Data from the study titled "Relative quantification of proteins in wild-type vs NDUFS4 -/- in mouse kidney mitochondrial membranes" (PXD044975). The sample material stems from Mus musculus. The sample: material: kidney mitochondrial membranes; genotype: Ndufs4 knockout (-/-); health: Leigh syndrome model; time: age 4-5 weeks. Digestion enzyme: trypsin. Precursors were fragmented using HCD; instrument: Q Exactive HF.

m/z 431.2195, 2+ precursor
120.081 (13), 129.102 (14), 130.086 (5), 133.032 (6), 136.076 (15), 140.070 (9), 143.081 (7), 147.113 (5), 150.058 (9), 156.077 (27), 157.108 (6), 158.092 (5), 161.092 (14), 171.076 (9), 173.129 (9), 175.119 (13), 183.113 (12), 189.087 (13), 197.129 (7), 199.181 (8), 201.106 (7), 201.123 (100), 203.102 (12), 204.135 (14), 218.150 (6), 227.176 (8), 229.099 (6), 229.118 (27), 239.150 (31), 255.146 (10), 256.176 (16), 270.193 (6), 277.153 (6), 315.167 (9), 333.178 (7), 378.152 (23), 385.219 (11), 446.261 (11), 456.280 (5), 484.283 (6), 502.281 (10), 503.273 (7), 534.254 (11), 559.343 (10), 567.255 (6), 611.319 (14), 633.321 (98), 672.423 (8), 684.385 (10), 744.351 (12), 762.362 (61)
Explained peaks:
y1: 150.058
int PM-CO: 201.106
a2: 201.123
int PM: 229.099
b2: 229.118
int VR: 256.176
y3: 378.152
int EVR: 385.219
b4: 484.283
y4: 534.254
y5: 633.321
y6-H2O: 744.351
y6: 762.362
Best match: VEVRPMM (98%)
Calculated monoisotopic mass: 860.4248 Da
Share of listed intensity explained: 50%
Bonds covered: 5 of 6
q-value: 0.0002
Measured neutral mass: 860.424 Da
Termini: one end was not made by the enzyme
Order not fixed by the main ion series: P5-M6